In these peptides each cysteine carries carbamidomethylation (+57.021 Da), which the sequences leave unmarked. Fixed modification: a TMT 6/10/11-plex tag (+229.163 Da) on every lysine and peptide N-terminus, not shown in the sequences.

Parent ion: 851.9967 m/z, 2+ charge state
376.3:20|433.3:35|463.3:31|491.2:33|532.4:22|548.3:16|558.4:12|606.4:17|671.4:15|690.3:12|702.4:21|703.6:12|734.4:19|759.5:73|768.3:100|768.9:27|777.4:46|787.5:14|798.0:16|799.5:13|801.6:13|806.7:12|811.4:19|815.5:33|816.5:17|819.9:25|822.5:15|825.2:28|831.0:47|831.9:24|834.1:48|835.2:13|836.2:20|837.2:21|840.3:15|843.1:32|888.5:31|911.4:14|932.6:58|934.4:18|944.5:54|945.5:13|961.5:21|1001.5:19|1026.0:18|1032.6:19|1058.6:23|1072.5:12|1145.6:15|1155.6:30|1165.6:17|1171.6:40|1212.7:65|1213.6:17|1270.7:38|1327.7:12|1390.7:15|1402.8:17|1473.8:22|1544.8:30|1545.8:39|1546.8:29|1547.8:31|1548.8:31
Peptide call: AW[+3.9949]GPGLEGGIVGK
How sure: probable
Next best: none in contention
Molecular formula: C72[13C]8H129N17[15N]2O21 | Calculated monoisotopic mass: 1701.9820 Da | Intensity explained: 42% | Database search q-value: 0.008 | Organism: Mus musculus | Stretches of unproven order: P4-L6, G8-I10
Identified fragments:
| m/z | ion |
|---|---|
| 759.5 | y6 |
| 1212.7 | y11 |
| 944.5 | b7 |
| 1171.6 | b10 |
| 1270.7 | b11 |
| 433.3 | y2 |
| 815.5 | b6 |
| 491.2 | b2 |
| 843.1 | precursor-H2O^2 |
| 463.3 | a2 |
| 888.5 | y7 |
| 1155.6 | y10 |
| 1058.6 | b9 or y9 |
| 532.4 | y3 |
| 702.4 | b5 or y5 |
| 376.3 | y1 |
| 1001.5 | b8 or y8 |
| 1402.8 | y12 |
| 1213.6 | y11 isotope |
| 816.5 | b6 isotope |
| 548.3 | b3 |
| 787.5 | a6 |
| 945.5 | b7 isotope |
| 1327.7 | b12 |

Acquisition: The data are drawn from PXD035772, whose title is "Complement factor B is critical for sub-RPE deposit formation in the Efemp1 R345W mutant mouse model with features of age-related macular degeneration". The sample was sourced from Mus musculus. Proteins were subjected to digestion with trypsin. Instrument: Orbitrap Fusion Lumos (fragmentation by CID). Fragments were measured at unit resolution, so match them within 0.5 m/z.